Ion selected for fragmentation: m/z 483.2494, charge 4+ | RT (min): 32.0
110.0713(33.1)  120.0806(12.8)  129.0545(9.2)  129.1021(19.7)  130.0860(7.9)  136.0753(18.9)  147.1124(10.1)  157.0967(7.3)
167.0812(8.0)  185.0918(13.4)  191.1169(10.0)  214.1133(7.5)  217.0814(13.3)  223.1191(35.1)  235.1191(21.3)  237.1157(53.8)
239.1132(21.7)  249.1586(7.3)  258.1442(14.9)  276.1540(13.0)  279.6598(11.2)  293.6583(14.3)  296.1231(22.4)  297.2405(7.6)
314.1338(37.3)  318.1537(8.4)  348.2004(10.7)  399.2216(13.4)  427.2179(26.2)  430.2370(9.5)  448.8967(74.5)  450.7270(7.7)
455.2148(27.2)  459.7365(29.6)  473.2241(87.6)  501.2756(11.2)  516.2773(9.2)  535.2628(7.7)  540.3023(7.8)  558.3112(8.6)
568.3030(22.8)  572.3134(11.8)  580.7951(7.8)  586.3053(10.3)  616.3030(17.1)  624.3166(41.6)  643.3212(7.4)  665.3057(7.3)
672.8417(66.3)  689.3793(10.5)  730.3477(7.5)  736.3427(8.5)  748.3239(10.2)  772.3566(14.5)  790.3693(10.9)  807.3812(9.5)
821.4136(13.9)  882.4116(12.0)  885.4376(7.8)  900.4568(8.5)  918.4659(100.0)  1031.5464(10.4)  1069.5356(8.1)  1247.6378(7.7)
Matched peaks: y1 = 147.1124; y2 = 276.1540; y6 = 821.4136; y7 = 918.4659; y7++ = 459.7365; y8 = 1031.5464; y8++ = 516.2773; y9++ = 580.7951; y10++ = 624.3166; y11++ = 672.8417; y11+++ = 448.8967; b2 = 239.1132; b4 = 473.2241; b4++ = 237.1157; b5 = 586.3053; b5++ = 293.6583; y1-H2O = 129.1021; y1-NH3 = 130.0860; y2-H2O = 258.1442; y7-H2O = 900.4568; y7-H2O++ = 450.7270; b3-H2O = 318.1537; b4-H2O = 455.2148; b5-H2O = 568.3030; a5 = 558.3112; int PS-CO = 157.0967; int PS-H2O = 167.0812; int PS = 185.0918; int SE = 217.0814; int PH = 235.1191; int PSE-H2O = 296.1231; int PSE = 314.1338; int PHL = 348.2004; int LPSE = 427.2179; int PPRYE = 643.3212; int PPRYEE = 772.3566; H immonium = 110.0713; Y immonium = 136.0753
Plausible peptides:
* HTPHLPSELPPRYEEK	secure, 99%
Mods: none; Cleavages seen: 10 of 15; Protein match: Transmembrane protein 171 (TMEM171, Q8WVE6); Position in protein: 292-307; Protein's organism: Homo sapiens; Neutral mass: 1928.968 Da; Order taken from the database: H1-T2, P3-H4, P11-E14

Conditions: Material from Homo sapiens was analysed. Fragmentation used: HCD.